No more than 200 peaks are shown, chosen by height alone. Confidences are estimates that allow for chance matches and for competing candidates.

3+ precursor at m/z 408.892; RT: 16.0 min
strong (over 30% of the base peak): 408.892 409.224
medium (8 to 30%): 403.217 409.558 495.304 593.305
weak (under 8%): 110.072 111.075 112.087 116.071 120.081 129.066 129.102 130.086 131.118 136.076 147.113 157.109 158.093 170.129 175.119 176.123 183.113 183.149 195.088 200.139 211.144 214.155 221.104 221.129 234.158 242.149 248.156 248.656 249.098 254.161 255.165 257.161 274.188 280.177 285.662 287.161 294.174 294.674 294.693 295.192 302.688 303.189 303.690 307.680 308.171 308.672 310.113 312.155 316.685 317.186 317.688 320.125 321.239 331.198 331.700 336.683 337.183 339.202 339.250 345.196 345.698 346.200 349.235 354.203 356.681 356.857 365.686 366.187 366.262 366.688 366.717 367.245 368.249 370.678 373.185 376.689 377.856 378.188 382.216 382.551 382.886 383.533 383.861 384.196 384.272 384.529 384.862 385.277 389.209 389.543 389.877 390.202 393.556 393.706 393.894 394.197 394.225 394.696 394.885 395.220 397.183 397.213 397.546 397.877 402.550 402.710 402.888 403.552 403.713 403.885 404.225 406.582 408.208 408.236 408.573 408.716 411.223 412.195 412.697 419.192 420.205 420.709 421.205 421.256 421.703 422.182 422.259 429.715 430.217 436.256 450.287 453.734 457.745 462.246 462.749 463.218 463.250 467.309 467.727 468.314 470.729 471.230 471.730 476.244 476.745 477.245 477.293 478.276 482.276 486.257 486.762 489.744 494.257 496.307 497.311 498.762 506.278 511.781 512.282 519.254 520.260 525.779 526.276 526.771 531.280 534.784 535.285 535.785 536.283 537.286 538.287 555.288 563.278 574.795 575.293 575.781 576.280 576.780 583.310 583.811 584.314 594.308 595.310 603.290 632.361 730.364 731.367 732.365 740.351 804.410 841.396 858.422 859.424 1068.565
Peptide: RPIQHGDFVR
Posterior probability: 0.99
Alternatives: n/a
Modified residues: none; Molecular formula: C54H85N19O14; Monoisotopic mass: 1223.6523 Da; Bonds covered: 9 of 9
Fragment annotation:
  110.072 imm(H)
  111.075 imm(H) M+1
  112.087 imm(R-NH3)
  120.081 imm(F)
  157.109 y1-H2O
  158.093 y1-NH3
  175.119 y1
  176.123 y1 M+1
  183.149 int. PI-CO
  195.088 int. HG
  211.144 int. PI
  214.155 int. IQ-CO
  242.149 int. IQ
  248.156 b4^2
  248.656 b4^2 M+1
  254.161 b2
  255.165 b2 M+1
  257.161 y2-NH3
  274.188 y2
  307.680 b5-H2O^2
  308.171 b5-NH3^2
  308.672 b5-NH3^2 M+1
  310.113 int. HGD
  316.685 b5^2
  317.186 b5^2 M+1
  317.688 b5^2 M+2
  320.125 int. GDF
  336.683 b6-NH3^2
  337.183 b6-NH3^2 M+1
  339.202 int. PIQ
  339.250 a3
  345.196 b6^2
  345.698 b6^2 M+1
  346.200 b6^2 M+2
  349.235 b3-H2O
  356.681 y6-H2O^2
  356.857 y9^3
  365.686 y6^2
  366.187 y6^2 M+1
  366.688 y6^2 M+2
  367.245 b3
  368.249 b3 M+1
  393.706 b7-H2O^2
  394.197 b7-NH3^2
  394.696 b7-NH3^2 M+1
  402.710 b7^2
  402.888 precursor-H2O^3
  403.217 precursor-NH3^3
  403.552 precursor-NH3^3 M+1
  403.885 precursor-NH3^3 M+2
  408.892 precursor^3
  409.224 precursor^3 M+1
  409.558 precursor^3 M+2
  419.192 int. GDFV
  420.709 y7-H2O^2
  421.205 y7-NH3^2
  421.256 y3
  421.703 y7-NH3^2 M+1
  422.259 y3 M+1
  429.715 y7^2
  430.217 y7^2 M+1
  467.309 a4
  467.727 b8-NH3^2
  468.314 a4 M+1
  476.244 b8^2
  476.745 b8^2 M+1
  477.245 b8^2 M+2
  477.293 b4-H2O
  478.276 b4-NH3
  486.257 y8^2
  486.762 y8^2 M+1
  495.304 b4
  496.307 b4 M+1
  497.311 b4 M+2
  519.254 y4-NH3
  525.779 b9^2
  526.276 b9^2 M+1
  534.784 y9^2
  535.285 y9^2 M+1
  535.785 y9^2 M+2
  536.283 y4
  537.286 y4 M+1
  538.287 y4 M+2
  575.293 y5-H2O
  593.305 y5
  594.308 y5 M+1
  595.310 y5 M+2
  632.361 b5
  730.364 y6
  731.367 y6 M+1
  732.365 y6 M+2
  804.410 b7
  841.396 y7-NH3
  858.422 y7
  859.424 y7 M+1
  1068.565 y9

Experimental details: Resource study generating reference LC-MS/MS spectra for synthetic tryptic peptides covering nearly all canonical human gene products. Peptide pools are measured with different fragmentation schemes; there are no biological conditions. Conditions of this sample: run type: standard. Which fragmentation method? HCD. The peptides are synthetic standards.